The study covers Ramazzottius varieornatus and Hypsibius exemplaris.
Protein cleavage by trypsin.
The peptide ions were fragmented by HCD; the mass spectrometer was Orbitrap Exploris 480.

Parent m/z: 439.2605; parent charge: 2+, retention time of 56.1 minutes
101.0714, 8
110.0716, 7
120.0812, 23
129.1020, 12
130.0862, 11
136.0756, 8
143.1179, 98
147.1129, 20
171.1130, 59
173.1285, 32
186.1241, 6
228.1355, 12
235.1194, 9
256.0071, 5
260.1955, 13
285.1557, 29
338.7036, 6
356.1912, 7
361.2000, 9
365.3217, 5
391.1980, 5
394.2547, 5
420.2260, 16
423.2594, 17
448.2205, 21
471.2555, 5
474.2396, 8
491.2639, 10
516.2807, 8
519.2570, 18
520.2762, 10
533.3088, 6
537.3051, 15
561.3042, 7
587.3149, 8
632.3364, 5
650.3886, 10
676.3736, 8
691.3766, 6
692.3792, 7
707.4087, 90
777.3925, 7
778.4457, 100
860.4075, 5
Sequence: VAGLNYIK
Probability correct: 0.99
Mods: none
Chemical formula: C41H68N10O11
Theoretical neutral mass: 876.5069 Da
Share of listed intensity explained: 69%
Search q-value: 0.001
Protein's organism: Ramazzottius varieornatus
Neutral mass: 876.506 Da
Annotated peaks:
129.1020 → y1-H2O
130.0862 → y1-NH3
136.0756 → imm Y
143.1179 → a2
147.1129 → y1
171.1130 → b2
228.1355 → b3
260.1955 → y2
285.1557 → int(GLN)
356.1912 → int(AGLN)
391.1980 → int(LNY)
423.2594 → y3
448.2205 → int(GLNY)
520.2762 → y4-NH3
537.3051 → y4
650.3886 → y5
707.4087 → y6
778.4457 → y7